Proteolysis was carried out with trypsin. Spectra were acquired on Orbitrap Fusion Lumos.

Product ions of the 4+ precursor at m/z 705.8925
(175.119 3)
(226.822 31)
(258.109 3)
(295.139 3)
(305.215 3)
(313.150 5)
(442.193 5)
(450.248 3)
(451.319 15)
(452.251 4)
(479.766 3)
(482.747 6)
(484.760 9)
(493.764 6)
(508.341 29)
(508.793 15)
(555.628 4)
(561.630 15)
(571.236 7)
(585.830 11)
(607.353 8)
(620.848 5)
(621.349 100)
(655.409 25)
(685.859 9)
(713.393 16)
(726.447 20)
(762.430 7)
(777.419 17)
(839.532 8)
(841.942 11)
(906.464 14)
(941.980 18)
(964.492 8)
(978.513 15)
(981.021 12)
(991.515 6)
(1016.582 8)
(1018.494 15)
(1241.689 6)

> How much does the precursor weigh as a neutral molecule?
The value is 2819.541 Da, the product of (m/z − 1.00728) and 4.

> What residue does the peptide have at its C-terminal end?
K, that is, lysine.

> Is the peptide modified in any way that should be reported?
Yes, the peptide is modified: a TMTpro tag on the N-terminus and a TMTpro tag on K21.

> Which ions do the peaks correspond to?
{"621.35": "b_9(2+)", "508.34": "y_2", "655.41": "y_3", "726.45": "y_4", "941.98": "b_15(2+)", "777.42": "b_12(2+)", "713.39": "b_11(2+)", "451.32": "y_1", "508.79": "b_6(2+)", "906.46": "b_14(2+)", "585.83": "b_8(2+)", "841.94": "b_13(2+)", "839.53": "y_5", "1016.58": "b_6", "571.24": "int PSQEE", "1241.69": "b_9", "991.52": "b_16(2+)", "442.19": "int PSQE", "313.15": "int PSQ", "452.25": "b_5(2+)", "258.11": "int QE", "305.22": "cleaved tag", "295.14": "int PSQ-H2O"}

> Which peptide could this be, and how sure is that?
* [TMTpro]-RQANELPGAPSQEEAVIAFGK[TMTpro] [very strong, 99%]

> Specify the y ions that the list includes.
y1, y2, y3, y4 and y5.

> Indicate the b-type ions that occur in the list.
b5, b6, b8, b9, b11, b12, b13, b14, b15 and b16.